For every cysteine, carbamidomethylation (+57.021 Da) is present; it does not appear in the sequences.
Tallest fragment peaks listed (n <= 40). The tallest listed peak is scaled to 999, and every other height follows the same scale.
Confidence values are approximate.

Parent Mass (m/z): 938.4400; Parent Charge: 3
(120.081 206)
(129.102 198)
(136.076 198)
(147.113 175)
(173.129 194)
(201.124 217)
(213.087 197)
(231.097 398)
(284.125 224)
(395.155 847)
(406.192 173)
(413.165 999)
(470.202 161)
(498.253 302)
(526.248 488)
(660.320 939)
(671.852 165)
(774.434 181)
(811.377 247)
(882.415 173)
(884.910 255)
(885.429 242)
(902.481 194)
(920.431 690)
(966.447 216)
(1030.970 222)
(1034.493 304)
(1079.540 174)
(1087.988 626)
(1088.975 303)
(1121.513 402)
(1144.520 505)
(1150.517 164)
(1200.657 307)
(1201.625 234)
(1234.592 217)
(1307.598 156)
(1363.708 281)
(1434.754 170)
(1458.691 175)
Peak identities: 147.113 y1; 660.320 y6; 920.431 y8; 1034.493 y9; 1121.513 y10; 1234.592 y11; 1458.691 y13; 811.377 y14^2+; 884.910 y15^2+; 966.447 y16^2+; 1030.970 y17^2+; 1087.988 y18^2+; 1144.520 y19^2+; 284.125 b3; 413.165 b4; 526.248 b5; 882.415 b8; 129.102 y1-H2O; 201.124 y2-NH3; 1307.598 y22-NH3^2+; 395.155 b4-H2O; 498.253 a5; 213.087 internal TE-H2O; 231.097 internal TE; 120.081 F immonium; 136.076 Y immonium
Sequences that fit:
* [Gln->pyro-Glu]-QATEILNEYFYSHLSNPYPSEEAK: almost certain, 99%
Modified residues: cyclisation to pyroglutamate on the N-terminus; Monoisotopic mass: 2812.2868 Da; Intensity explained: 76%; Bonds covered: 15 of 23; Measured neutral mass: 2812.298 Da

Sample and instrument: The sample was sourced from Homo sapiens. Sample conditions: run type: fraction series; strain: HEK293; material: cells; fraction: 05. Protein cleavage by trypsin. Fragmentation = HCD.